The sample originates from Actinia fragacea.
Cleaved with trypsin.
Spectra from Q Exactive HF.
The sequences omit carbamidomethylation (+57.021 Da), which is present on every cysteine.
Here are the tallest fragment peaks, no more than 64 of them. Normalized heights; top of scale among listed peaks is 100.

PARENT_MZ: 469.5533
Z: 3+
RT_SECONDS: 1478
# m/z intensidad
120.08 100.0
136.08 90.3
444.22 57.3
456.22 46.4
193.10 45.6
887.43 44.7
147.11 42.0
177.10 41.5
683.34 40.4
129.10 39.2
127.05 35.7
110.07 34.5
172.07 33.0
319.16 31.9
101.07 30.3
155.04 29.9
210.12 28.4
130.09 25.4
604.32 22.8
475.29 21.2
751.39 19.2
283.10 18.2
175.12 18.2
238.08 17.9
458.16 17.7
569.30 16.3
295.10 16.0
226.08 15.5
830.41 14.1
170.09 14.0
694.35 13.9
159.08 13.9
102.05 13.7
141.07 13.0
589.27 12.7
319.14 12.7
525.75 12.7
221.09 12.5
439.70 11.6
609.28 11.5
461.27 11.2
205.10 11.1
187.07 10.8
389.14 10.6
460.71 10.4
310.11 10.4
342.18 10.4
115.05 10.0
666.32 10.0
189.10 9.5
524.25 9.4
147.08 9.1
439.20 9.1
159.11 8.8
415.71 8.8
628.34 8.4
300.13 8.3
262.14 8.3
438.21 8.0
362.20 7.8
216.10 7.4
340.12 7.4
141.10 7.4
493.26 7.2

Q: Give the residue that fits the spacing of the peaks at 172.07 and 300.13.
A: Between the peaks lies a gap of 128.06, matching glutamine (Q), for which the residue mass is 128.06.

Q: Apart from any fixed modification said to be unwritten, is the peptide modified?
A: Negative.

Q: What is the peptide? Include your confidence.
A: GNQGYGFNLHGDK
Reliability: 99%

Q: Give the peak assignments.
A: 120.08 [Imm-F], 136.08 [Imm-Y], 444.22 [y8^2], 456.22 [y4], 193.10 [internal GY-CO], 887.43 [y8], 147.11 [y1], 177.10 [internal GF-CO], 683.34 [y6], 129.10 [y1-H2O], 110.07 [Imm-H], 172.07 [b2], 319.16 [y3], 101.07 [Imm-Q], 155.04 [b2-NH3], 130.09 [y1-NH3], 283.10 [b3-NH3], 569.30 [y5], 830.41 [y7], 319.14 [internal GFN], 525.75 [y9^2], 221.09 [internal GY], 609.28 [y11-H2O^2], 205.10 [internal GF], 310.11 [internal HGD], 342.18 [y6^2], 666.32 [y6-NH3], 415.71 [y7^2], 300.13 [b3], 262.14 [y2], 438.21 [y4-H2O], 340.12 [b4-NH3]

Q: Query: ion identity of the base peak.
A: That's Imm-F at m/z 120.08, in other words the immonium ion of phenylalanine.

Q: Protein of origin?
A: Na(+)/H(+) exchange regulatory cofactor NHE-RF1-like (LOC116300885, A0A6P8IG82, Actinia tenebrosa), residues 18 to 30.

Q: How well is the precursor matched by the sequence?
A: That is an error of +0.4 ppm, since the calculated m/z is 469.5531.